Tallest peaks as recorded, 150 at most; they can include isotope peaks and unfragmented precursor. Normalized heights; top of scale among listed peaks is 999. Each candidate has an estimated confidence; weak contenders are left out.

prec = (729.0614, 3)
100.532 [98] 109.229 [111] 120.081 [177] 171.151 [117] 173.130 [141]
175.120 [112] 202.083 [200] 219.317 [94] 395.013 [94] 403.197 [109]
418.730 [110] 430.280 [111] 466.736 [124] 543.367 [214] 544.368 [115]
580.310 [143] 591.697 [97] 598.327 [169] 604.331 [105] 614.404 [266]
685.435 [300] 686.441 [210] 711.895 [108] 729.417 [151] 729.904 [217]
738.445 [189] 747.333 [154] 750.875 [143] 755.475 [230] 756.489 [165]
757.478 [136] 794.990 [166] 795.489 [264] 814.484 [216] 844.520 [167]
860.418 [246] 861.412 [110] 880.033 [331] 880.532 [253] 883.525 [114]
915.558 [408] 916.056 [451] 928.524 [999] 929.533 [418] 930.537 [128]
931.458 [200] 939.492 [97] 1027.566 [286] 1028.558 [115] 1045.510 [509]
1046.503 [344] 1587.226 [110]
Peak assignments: y9 (928.524); b11 (1045.510); y9 iso1 (929.533); y7 (685.435); y6 (614.404); b9 (860.418); y8 (814.484); y5 (543.367); y7 iso1 (686.441); b10 (931.458); imm F (120.081); b8 (747.333); y9 iso2 (930.537); y5 iso1 (544.368); y1 (175.120); y4 (430.280); b4 (403.197)
Matches:
1. TPGFTGADLANLVNEAALLAAR (0.99)
Calculated mass: 2184.1539 Da
Error: +3.9 ppm
Intensity explained: 42%
Bonds covered: 12 of 21
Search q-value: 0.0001
Neutral mass: 2184.162 Da
Order taken from the database: T1-F4, T5-D8, L12-V13, L19-A21

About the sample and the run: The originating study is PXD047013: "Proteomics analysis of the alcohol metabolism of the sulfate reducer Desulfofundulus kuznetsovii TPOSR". The sample was sourced from Desulfofundulus sp. TPOSR. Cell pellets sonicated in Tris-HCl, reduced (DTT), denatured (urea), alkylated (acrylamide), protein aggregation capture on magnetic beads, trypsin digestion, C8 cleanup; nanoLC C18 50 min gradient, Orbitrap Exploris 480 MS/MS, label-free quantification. Sample details: strain: TPOSR (DSM 110707); genome: GCF_011393055.1; material: cells; treatment: lactate (20 mM) as electron donor; time: mid-exponential phase. The proteins were cleaved with trypsin. The instrument in this experiment was Orbitrap Exploris 480; ions were fragmented by HCD.